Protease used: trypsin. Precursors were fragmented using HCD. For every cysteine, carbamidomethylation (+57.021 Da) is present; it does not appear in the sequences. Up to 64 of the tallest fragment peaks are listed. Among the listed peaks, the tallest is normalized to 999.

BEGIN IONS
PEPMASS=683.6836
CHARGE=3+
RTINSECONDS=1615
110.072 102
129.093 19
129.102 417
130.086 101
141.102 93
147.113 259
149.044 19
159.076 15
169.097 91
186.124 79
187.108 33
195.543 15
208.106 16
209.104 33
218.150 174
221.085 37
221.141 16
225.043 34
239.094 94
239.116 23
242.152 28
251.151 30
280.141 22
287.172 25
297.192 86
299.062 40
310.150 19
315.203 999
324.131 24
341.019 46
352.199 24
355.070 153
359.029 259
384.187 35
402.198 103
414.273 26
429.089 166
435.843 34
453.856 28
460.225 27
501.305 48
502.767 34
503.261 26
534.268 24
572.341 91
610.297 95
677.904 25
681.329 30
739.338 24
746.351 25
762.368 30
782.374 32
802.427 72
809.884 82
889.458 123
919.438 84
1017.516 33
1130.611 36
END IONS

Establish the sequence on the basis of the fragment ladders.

For the precursor at m/z 683.6836 in charge state 3+, the neutral mass is 2048.029 Da.

y series | from C-terminus | start H2O + H+ (19.018):
y1 147.113: +128.095 = K
y2 218.150: +71.037 = A
y3 315.203: +97.053 = P
y4 414.273: +99.070 = V
y5 501.305: +87.032 = S
y6 572.341: +71.036 = A
y8 802.427: +230.086 = possibly E + T (order not shown)
y9 889.458: +87.031 = S
y10 1017.516: +128.058 = Q
y11 1130.611: +113.095 = L/I
Step from the last y ion to MH+: 918.43 = an unread stretch

We read the b series from the N-terminus, starting from a proton (1.007):
b2 159.076: +158.069 = possibly A + S, or G + T (order not shown)
b3 287.172: +128.096 = K
b4 402.198: +115.026 = D
b6 610.297: +208.099 = possibly A + H (order not shown)
b7 681.329: +71.032 = A
b8 782.374: +101.045 = T
b9 919.438: +137.064 = H

These singly charged ions give only part of the sequence: {158.069}KD{208.099}ATHLQS{230.086}ASVPAK. Any L could be I.

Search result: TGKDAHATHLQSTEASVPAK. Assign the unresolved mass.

158.069 Da is TG, whose residues add up to 158.069.
208.099 Da is AH, whose residues add up to 208.096.
230.086 Da is TE, whose residues add up to 230.090.
Calculated mass 2048.029 Da; observed 2048.029 Da.

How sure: secure, 99%
Peaks accounted for:
110.072,H immonium
129.102,y1-H2O
130.086,y1-NH3
141.102,int(PA-CO)
147.113,y1
159.076,b2
169.097,int(PA)
186.124,int(GK)
187.108,int(SV)
209.104,int(AH)
218.150,y2
239.116,int(TH)
242.152,y5-H2O(2+)
251.151,y5(2+)
280.141,int(AHA)
287.172,b3
297.192,y3-H2O
310.150,int(HAT)
315.203,y3
324.131,int(DAH)
352.199,int(THL)
384.187,b4-H2O
402.198,b4
414.273,y4
460.225,b9(2+)
501.305,y5
572.341,y6
610.297,b6
681.329,b7
782.374,b8
802.427,y8
809.884,b16-NH3(2+)
889.458,y9
919.438,b9
1017.516,y10
1130.611,y11